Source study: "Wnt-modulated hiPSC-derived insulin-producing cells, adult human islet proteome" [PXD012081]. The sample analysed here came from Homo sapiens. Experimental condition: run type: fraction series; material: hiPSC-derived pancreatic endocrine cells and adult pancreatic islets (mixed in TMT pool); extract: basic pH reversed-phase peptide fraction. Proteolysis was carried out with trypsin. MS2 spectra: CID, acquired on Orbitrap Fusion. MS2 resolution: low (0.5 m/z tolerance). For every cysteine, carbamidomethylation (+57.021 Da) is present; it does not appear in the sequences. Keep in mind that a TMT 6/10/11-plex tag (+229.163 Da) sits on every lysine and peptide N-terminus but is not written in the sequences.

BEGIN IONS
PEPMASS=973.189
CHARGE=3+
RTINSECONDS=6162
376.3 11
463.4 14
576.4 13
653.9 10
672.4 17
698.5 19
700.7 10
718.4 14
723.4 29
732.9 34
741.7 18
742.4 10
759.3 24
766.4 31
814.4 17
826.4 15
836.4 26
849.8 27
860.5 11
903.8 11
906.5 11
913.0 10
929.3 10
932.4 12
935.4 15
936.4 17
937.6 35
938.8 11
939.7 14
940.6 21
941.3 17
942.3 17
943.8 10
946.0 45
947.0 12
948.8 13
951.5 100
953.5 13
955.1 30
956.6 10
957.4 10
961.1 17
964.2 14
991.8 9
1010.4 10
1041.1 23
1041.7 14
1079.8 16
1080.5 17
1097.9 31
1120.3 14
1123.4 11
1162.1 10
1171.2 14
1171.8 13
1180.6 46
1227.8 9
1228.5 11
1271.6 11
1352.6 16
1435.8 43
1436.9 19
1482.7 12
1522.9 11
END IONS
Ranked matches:
* SM[Oxidation]AHSPGPVSQASPGTSSAVLFLSK - 0.99
PTMs: oxidation on M2
Formula: C122[13C]8H211N31[15N]2O40S
Bonds covered: 15 of 24
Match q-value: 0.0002
Protein's organism: Homo sapiens
Observed mass: 2916.545 Da
Order taken from the database: S1-M2, A3-H4, P6-P8, V9-A12, P14-T16
Peak annotations: y9 at 1180.6, y17-H2O^2 or y17-NH3^2 at 946.0, y12 at 1435.8, b13-H2O^2 at 732.9, b21^2 at 1097.9, y4 at 723.4, y5 at 836.4, b5 at 759.3, y12 iso1 at 1436.9, b12^2 at 698.5, b13^2 at 741.7, y20^2 at 1080.5, y6 at 935.4, y12^2 at 718.4, y2 at 463.4, b20^2 at 1041.7, y3 at 576.4, b22^2 at 1171.8, b13 at 1482.7, y13 at 1522.9, b24^2 at 1271.6, y21^2 at 1123.4, y1 at 376.3, b16-H2O^2 at 860.5, b18^2 at 956.6, b8 at 1010.4, b17^2 at 913.0, b19^2 at 991.8, y23^2 at 1227.8